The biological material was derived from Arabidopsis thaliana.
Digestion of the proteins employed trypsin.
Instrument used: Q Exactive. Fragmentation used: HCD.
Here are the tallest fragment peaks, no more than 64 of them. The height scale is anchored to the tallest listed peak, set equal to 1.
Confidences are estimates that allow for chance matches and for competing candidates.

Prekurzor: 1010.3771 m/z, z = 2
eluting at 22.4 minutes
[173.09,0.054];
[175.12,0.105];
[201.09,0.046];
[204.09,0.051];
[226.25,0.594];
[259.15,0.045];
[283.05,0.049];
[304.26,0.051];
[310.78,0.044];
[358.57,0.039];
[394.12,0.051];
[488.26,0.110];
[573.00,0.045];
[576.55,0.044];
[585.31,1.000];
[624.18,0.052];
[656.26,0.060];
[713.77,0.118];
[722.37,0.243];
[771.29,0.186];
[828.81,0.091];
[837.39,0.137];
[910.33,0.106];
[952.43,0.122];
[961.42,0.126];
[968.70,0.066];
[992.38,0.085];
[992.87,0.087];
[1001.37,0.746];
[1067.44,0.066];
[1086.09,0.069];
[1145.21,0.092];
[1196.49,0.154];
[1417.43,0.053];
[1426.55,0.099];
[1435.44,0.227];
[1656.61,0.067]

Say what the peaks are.
a2+ = 173.09, y1+ = 175.12, b2+ = 201.09, int YDD = 394.12, y5+ = 488.26, y6+ = 585.31, y12++ = 656.26, y13++ = 713.77, y7+ = 722.37, y14++ = 771.29, y15++ = 828.81, y8+ = 837.39, y16++ = 910.33, y9+ = 952.43, prec-H2O++ = 1001.37, y10+ = 1067.44, y11+ = 1196.49, b12-H2O+ = 1417.43, y13+ = 1426.55, b12+ = 1435.44, y15+ = 1656.61

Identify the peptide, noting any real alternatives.
  EAYDDDDEDDDHPGGAQR | 99%

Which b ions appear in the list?
b2 and b12.

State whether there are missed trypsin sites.
No site was missed.